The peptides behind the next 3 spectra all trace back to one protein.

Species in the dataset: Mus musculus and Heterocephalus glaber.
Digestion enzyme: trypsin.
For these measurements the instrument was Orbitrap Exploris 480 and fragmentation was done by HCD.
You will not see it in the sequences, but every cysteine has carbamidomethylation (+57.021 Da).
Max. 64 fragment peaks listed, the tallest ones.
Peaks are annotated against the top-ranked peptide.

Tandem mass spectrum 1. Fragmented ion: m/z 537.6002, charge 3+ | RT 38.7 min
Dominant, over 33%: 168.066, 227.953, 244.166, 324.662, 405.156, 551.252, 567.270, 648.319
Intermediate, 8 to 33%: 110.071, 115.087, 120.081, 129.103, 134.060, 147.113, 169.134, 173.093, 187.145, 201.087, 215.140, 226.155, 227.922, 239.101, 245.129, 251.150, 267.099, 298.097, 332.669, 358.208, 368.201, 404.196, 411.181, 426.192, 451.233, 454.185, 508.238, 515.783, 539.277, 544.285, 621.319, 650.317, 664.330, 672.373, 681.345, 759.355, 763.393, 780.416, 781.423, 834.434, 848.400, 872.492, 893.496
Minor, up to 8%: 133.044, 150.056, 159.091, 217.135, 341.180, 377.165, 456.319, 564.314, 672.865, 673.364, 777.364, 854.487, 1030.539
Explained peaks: 147.113 y1 +K, 244.166 y2 +P, 404.196 y3 +C, 648.319 y5 +PF, 324.662 y5++, 777.364 y6 +E, 848.400 y7 +A, 454.185 b4, 567.270 b5 +I, 664.330 b6 +P, 332.669 b6++, 763.393 b7 +V, 834.434 b8 +A, 226.155 y2-H2O, 759.355 y6-H2O, 129.103 a2, 426.192 a4, 539.277 a5, 173.093 internal AE-CO, 201.087 internal AE, 217.135 internal PF-CO, 245.129 internal PF, 251.150 internal HI, 298.097 internal CH, 411.181 internal CHI, 508.238 internal CHIP, 110.071 immonium H, 120.081 immonium F, 133.044 immonium C(cam)
Top hit: GVCHIPVAEPFCPK 99%

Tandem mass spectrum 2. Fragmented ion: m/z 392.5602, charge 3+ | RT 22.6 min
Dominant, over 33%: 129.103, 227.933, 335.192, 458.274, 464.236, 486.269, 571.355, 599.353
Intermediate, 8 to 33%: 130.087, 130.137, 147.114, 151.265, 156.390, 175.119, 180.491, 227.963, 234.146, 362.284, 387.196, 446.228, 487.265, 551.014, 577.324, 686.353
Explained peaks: 147.114 y1 +K, 234.146 y2 +S, 335.192 y3 +T, 464.236 y4 +E, 577.324 y5 +I, 387.196 b3 +TRE, 486.269 b4 +V, 599.353 b5 +L, 129.103 y1-H2O, 130.087 y1-NH3, 446.228 y4-H2O, 458.274 a4, 571.355 a5
Top hit: TREVLIETSK 99%

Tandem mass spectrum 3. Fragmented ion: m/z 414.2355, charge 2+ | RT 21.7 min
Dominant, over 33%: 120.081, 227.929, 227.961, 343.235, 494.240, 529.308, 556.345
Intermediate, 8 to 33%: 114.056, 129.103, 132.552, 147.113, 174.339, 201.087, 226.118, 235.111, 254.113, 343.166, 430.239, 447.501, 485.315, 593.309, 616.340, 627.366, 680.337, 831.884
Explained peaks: 147.113 y1 +K, 343.235 y3 +PV, 485.315 y5 +AA, 556.345 y6 +A, 114.056 b1 +[+42.0106]-A, 201.087 b2 +S, 343.166 b4 +AA, 129.103 y1-H2O, 254.113 b3-H2O
Top hit: [+42.0106]-ASAAAAPVK 99%

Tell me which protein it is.
S-methyl-5'-thioadenosine phosphorylase (MTAP, A0A0P6J985, Heterocephalus glaber).

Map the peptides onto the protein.
ASAAAAPVK (2-10), GVCHIPVAEPFCPK (133-146), TREVLIETSK (147-156).

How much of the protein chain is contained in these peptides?
They cover 12% of the protein, 33 of its 282 residues.